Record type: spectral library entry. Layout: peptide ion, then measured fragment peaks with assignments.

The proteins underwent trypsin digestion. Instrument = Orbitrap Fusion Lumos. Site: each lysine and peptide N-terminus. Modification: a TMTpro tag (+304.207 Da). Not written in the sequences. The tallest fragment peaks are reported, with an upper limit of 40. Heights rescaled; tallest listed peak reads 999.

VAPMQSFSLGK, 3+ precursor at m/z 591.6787
120.081 | 517 immonium F; 217.133 | 270; 221.258 | 84; 221.640 | 130; 226.822 | 972; 230.169 | 105; 245.128 | 156; 279.154 | 195
286.691 | 110; 294.692 | 135; 305.214 | 228 whole tag; 314.671 | 156; 316.691 | 93; 323.226 | 131; 356.190 | 176; 356.691 | 207
359.172 | 113; 365.195 | 135; 388.288 | 135; 404.282 | 469 b1+; 418.297 | 332; 436.258 | 86; 451.319 | 999 y1+; 475.320 | 496 b2+
507.291 | 161; 508.341 | 551 y2+; 535.323 | 513; 564.403 | 260; 579.855 | 103; 588.378 | 264; 621.425 | 118 y3+; 653.892 | 99
665.449 | 294; 703.410 | 242 b4+; 708.455 | 216 y4+; 734.400 | 135; 745.371 | 92; 779.445 | 220; 900.497 | 86 b6-H2O+; 1815.412 | 94
How sure: firm

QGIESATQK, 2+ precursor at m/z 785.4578
226.826 | 151; 230.170 | 261; 233.186 | 40; 305.214 | 116 whole tag; 388.286 | 58; 405.279 | 75 a1+; 433.273 | 328 b1+; 451.319 | 247 y1+
490.294 | 155 b2+; 575.385 | 119 a3+; 579.378 | 162 y2+; 603.378 | 252 b3+; 680.425 | 238 y3+; 704.426 | 41 a4+; 732.420 | 274 b4+; 751.463 | 141 y4+
763.446 | 36; 776.452 | 141 p-H2O++; 819.454 | 157 b5+; 838.494 | 242 y5+; 872.476 | 52 b6-H2O+; 890.490 | 166 b6+; 967.538 | 196 y6+; 982.518 | 46
991.536 | 122 b7+; 1008.560 | 38; 1080.619 | 62 y7+; 1101.586 | 47 b8-H2O+; 1119.596 | 138 b8+; 1137.639 | 266 y8+; 1265.706 | 86; 1340.743 | 165
1395.777 | 50; 1396.772 | 116; 1397.772 | 152; 1407.766 | 50; 1408.779 | 249; 1412.784 | 273; 1413.788 | 388; 1414.788 | 999
How sure: firm

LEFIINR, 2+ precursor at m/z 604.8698
175.119 | 151 y1+; 226.814 | 30; 226.830 | 33; 230.169 | 48; 255.109 | 22; 272.135 | 87 y2-NH3+; 289.161 | 38 y2+; 305.215 | 31 whole tag
368.193 | 27; 385.220 | 34 y3-NH3+; 390.202 | 45 EFI internal; 390.303 | 32 a1+; 402.246 | 36 y3+; 418.298 | 81 b1+; 515.331 | 30 y4+; 519.344 | 16 a2+
539.291 | 21; 547.341 | 133 b2+; 595.866 | 32 p-H2O++; 596.358 | 61 p-NH3++; 624.380 | 31; 652.373 | 25; 662.398 | 179 y5+; 666.417 | 30 a3+
694.409 | 280 b3+; 765.459 | 25; 779.499 | 37 a4+; 791.441 | 70 y6+; 807.494 | 243 b4+; 904.524 | 23; 920.575 | 53 b5+; 961.546 | 33
979.568 | 101; 1035.586 | 117; 1036.588 | 187; 1047.596 | 234; 1051.607 | 341; 1052.612 | 486; 1053.612 | 999; 1081.607 | 70
How sure: firm

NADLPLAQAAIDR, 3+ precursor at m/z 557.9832
120.081 | 46; 171.149 | 52; 175.107 | 109; 175.118 | 48 y1+; 183.148 | 61; 226.816 | 351; 226.832 | 143; 243.133 | 27
291.664 | 26; 325.694 | 65; 348.206 | 65; 419.255 | 29 b1+; 468.275 | 89; 474.266 | 34 y4+; 477.051 | 38; 490.293 | 40 b2+
545.302 | 96 y5+; 552.362 | 36; 582.319 | 390; 605.320 | 450 b3+; 656.339 | 30 y6-NH3+; 667.409 | 59; 673.360 | 98 y6+; 690.405 | 50 a4+
695.402 | 394; 718.405 | 279 b4+; 737.424 | 27; 744.397 | 207 y7+; 796.453 | 71; 824.445 | 999; 857.483 | 72 y8+; 923.511 | 298
954.536 | 109 y9+; 1155.838 | 36; 1511.738 | 34
How sure: firm